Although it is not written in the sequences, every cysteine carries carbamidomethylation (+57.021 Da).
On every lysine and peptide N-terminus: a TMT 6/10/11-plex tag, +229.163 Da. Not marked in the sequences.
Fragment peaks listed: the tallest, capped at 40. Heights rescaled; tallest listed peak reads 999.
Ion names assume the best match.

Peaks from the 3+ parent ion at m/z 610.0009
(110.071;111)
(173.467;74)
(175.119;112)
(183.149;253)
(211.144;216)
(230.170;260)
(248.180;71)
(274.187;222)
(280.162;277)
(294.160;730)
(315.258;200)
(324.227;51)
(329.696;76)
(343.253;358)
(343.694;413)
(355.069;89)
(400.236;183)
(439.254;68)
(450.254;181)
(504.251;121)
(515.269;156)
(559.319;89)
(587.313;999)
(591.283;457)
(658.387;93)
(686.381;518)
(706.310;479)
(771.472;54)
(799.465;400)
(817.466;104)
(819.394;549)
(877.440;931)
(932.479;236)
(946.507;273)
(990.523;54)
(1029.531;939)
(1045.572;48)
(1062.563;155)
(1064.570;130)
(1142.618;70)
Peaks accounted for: 110.07 immonium H | 175.12 y1+ | 183.15 int(LP-CO) | 211.14 int(LP) | 230.17 cleaved tag | 294.16 b3++ | 324.23 int(LPL) | 343.69 b4++ | 400.24 b5++ | 439.25 int(PLLD) | 450.25 b2+ | 504.25 y6+ | 515.27 y11++ | 559.32 a3+ | 587.31 b3+ | 591.28 y7+ | 658.39 a4+ | 686.38 b4+ | 706.31 y8+ | 771.47 a5+ | 799.47 b5+ | 819.39 y9+ | 932.48 y10+ | 1029.53 y11+ | 1142.62 y12+
Peptide matches:
#1 GYHVLPLLDSGAGSGR, 99%
PTMs: only the fixed ones
Calculated mass: 1826.9842 Da
Bond coverage: 10 of 15
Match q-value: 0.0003
Source protein: Multifunctional tryptophan biosynthesis protein (CTHT_0070860, G0SFH6)
Protein's organism: Chaetomium thermophilum
Precursor neutral mass: 1826.981 Da
Order taken from the database: G1-Y2, G11-G15

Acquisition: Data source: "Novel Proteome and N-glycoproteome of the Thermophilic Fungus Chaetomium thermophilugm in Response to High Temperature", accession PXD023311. Biological source: Thermochaetoides thermophila. Sample conditions: strain: CGMCC 3.17990; material: mycelium; medium: CCM medium; time: 3 days growth; temperature: 30, 50 and 55 °C mixed in one TMT set; fraction: 1. The proteins were cleaved with trypsin. The instrument in this experiment was Q Exactive Plus; ions were fragmented by HCD.